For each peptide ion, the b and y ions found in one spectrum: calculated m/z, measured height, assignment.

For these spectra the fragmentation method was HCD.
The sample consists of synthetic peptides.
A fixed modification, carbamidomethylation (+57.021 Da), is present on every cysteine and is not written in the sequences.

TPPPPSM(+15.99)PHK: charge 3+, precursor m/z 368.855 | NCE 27
[
147.113: 15 = y1
199.108: 35 = b2
356.676: 9 = y6^2+
381.224: 13 = y3
405.202: 100 = y7^2+
453.729: 82 = y8^2+
502.255: 12 = y9^2+
615.292: 8 = y5
712.345: 38 = y6
809.397: 28 = y7
]

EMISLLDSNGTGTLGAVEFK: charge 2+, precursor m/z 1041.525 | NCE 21
[
147.113: 11 = y1
261.090: 13 = b2
294.181: 27 = y2
374.174: 14 = b3
423.224: 43 = y3
461.206: 11 = b4
522.292: 20 = y4
574.291: 30 = b5
650.351: 56 = y6
687.375: 21 = b6
763.435: 15 = y7
854.941: 18 = y17^2+
889.434: 15 = b8
911.483: 31 = y18^2+
921.504: 24 = y9
1003.477: 18 = b9
1079.573: 53 = y11
1161.546: 15 = b11
1193.616: 29 = y12
1280.648: 36 = y13
1395.675: 100 = y14
1489.720: 11 = b15
1508.759: 56 = y15
1560.757: 20 = b16
1659.826: 11 = b17
1708.875: 29 = y17
]

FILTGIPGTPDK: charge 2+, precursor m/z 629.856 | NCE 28
[
147.113: 28 = y1
261.160: 83 = b2
359.193: 21 = y3
374.244: 17 = b3
532.313: 16 = b5
614.314: 100 = y6
784.420: 38 = y8
885.468: 57 = y9
998.552: 70 = y10
]

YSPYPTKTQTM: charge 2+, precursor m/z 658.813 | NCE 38
[
150.058: 23 = y1
251.103: 33 = b2
251.106: 33 = y2
348.155: 10 = b3
379.165: 4 = y3
403.707: 24 = y7^2+
419.211: 1 = b7^2+
480.212: 4 = y4
485.239: 3 = y8^2+
608.307: 23 = y5
709.355: 16 = y6
806.408: 100 = y7
969.471: 12 = y8
1066.520: 4 = b9
1066.524: 4 = y9
]